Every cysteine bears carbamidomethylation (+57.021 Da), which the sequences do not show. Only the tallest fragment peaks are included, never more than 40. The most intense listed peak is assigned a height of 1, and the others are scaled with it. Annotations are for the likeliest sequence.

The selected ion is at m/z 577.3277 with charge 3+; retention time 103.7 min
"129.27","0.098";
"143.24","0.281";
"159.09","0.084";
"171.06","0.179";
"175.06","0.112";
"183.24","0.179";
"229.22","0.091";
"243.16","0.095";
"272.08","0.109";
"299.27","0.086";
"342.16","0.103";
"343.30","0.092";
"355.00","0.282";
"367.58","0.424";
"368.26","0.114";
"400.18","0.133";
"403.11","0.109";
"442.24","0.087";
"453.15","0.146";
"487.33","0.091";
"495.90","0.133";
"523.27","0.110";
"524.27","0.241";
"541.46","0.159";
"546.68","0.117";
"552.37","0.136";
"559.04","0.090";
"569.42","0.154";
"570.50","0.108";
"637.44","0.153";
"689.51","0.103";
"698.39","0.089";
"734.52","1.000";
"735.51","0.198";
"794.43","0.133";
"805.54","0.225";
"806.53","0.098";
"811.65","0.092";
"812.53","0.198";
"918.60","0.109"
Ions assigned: y1 = 175.06 | y3 = 453.15 | y4 = 524.27 | y6 = 734.52 | y6^2+ = 367.58 | y7 = 805.54 | y8 = 918.60 | b2 = 171.06 | b3 = 299.27 | b4 = 400.18 | b8 = 812.53 | b6-H2O = 552.37 | b8-H2O = 794.43 | a2 = 143.24 | y5 or y11^2+ = 637.44 | y6 13C = 735.51 | y7 13C = 806.53
Candidate: GLQTGIIEIAPLAFMR (prob. 0.99)
PTMs: none
Formula: C79H132N20O21S
Calculated mass: 1728.9597 Da
Bonds covered: 9 of 15
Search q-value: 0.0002
Observed mass: 1728.961 Da

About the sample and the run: Sample from Methylorubrum extorquens PA1. Sample conditions: strain: PA1; material: bacterial cells. The peptides result from digestion with trypsin. Which instrument and fragmentation? Orbitrap Fusion and HCD. Fragments were measured at unit resolution, so match them within 0.5 m/z.